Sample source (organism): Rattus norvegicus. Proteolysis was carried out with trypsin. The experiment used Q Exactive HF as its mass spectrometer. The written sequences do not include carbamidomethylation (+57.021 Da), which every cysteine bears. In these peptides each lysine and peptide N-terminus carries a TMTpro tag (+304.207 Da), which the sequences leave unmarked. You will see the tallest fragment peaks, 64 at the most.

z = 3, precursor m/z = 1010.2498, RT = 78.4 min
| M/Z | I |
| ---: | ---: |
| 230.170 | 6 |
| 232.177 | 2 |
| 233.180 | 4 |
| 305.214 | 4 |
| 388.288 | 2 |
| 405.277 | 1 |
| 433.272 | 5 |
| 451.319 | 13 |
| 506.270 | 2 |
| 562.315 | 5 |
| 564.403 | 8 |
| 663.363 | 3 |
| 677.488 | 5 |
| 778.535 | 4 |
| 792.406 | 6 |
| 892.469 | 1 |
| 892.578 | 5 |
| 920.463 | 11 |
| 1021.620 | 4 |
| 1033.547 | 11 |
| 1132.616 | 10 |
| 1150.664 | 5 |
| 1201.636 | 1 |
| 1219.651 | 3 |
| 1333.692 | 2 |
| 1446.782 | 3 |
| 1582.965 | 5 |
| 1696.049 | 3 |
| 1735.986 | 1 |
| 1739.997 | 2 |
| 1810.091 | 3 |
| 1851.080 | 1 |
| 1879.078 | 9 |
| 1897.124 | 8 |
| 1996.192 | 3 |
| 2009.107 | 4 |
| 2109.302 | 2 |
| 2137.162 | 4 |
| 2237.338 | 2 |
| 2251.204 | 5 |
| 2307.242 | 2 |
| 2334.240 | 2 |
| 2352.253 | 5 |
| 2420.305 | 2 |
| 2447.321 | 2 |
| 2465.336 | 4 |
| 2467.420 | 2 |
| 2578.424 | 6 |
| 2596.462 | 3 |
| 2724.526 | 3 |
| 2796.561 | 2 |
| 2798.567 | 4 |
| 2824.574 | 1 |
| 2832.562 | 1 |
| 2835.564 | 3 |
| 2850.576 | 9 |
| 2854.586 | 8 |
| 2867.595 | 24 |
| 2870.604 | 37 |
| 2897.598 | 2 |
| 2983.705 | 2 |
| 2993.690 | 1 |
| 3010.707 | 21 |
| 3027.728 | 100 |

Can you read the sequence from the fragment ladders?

The precursor, m/z 1010.2498 with charge state 3+, has neutral mass 3027.728 Da.

y series read C-terminus first; origin at water plus a proton (19.018):
y1 451.319: +432.301 = K(+304.21)
y2 564.403: +113.084 = L/I
y3 677.488: +113.085 = L/I
y4 778.535: +101.047 = T
y5 892.578: +114.043 = N
y6 1021.620: +129.042 = E
y7 1150.664: +129.044 = E
y8 1582.965: +432.301 = K(+304.21)
y9 1696.049: +113.084 = L/I
y10 1810.091: +114.042 = N
y11 1897.124: +87.033 = S
y12 1996.192: +99.068 = V
y14 2237.338: +241.146 = possibly L/I + Q (order not shown)
y16 2467.420: +230.082 = possibly E + T (order not shown)
y17 2596.462: +129.042 = E
MH+ exceeds the last y ion by 432.27, corresponding to Q with the terminal +304.21

b ions read from the N-terminal end; the starting point is a proton (1.007):
b1 433.272: +432.265 = Q with the terminal +304.21
b2 562.315: +129.043 = E
b3 663.363: +101.048 = T
b4 792.406: +129.043 = E
b5 920.463: +128.057 = Q
b6 1033.547: +113.084 = L/I
b7 1132.616: +99.069 = V
b8 1219.651: +87.035 = S
b9 1333.692: +114.041 = N
b10 1446.782: +113.090 = L/I
b11 1879.078: +432.296 = K(+304.21)
b13 2137.162: +258.084 = a gap consistent with E + E
b14 2251.204: +114.042 = N
b15 2352.253: +101.049 = T
b16 2465.336: +113.083 = L/I
b17 2578.424: +113.088 = L/I
What is left from the last b ion to MH+ less water: 432.30 = K(+304.21)

Result: QETEQLVSNLKEENTLLK, 3027.727 Da (calculated). Telling L from I takes more than these masses.

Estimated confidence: very high, 99%
Annotation: whole tag at 305.21; a1 at 405.28; b1 at 433.27; y1 at 451.32; b2 at 562.32; y2 at 564.40; b3 at 663.36; y3 at 677.49; y4 at 778.54; b4 at 792.41; a5 at 892.47; y5 at 892.58; b5 at 920.46; y6 at 1021.62; b6 at 1033.55; b7 at 1132.62; y7 at 1150.66; b8-H2O at 1201.64; b8 at 1219.65; b9 at 1333.69; b10 at 1446.78; y8 at 1582.97; y9 at 1696.05; y10 at 1810.09; a11 at 1851.08; b11 at 1879.08; y11 at 1897.12; y12 at 1996.19; b13 at 2137.16; y14 at 2237.34; b14 at 2251.20; b15-H2O at 2334.24; b15 at 2352.25; b16-H2O at 2447.32; b16 at 2465.34; y16 at 2467.42; b17 at 2578.42; y17 at 2596.46